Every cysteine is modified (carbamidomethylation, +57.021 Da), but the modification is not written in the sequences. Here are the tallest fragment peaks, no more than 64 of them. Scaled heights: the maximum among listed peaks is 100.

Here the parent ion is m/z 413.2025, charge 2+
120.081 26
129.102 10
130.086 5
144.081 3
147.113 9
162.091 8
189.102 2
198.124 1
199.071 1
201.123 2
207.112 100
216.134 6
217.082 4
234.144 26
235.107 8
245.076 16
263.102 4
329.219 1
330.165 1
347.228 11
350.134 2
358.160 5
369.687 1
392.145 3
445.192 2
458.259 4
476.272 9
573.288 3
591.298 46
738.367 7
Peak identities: 147.113 y1+ +K, 234.144 y2+ +S, 347.228 y3+ +L, 476.272 y4+ +E, 591.298 y5+ +D, 738.367 y6+ +F, 369.687 y6++, 235.107 b2+ +SF, 350.134 b3+ +D, 129.102 y1-H2O+, 130.086 y1-NH3+, 216.134 y2-H2O+, 329.219 y3-H2O+, 458.259 y4-H2O+, 573.288 y5-H2O+, 207.112 a2+, 201.123 internal LS, 217.082 internal DE-CO, 245.076 internal DE, 263.102 internal FD, 330.165 internal ELS, 358.160 internal DEL, 392.145 internal FDE, 445.192 internal DELS, 120.081 imm. F
Potential peptides:
1) SFDELSK (firm, 99%)
Modifications: none
Bond coverage: 6 of 6

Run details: The sample was digested using trypsin. How were the spectra acquired? On Orbitrap Exploris 480, using HCD.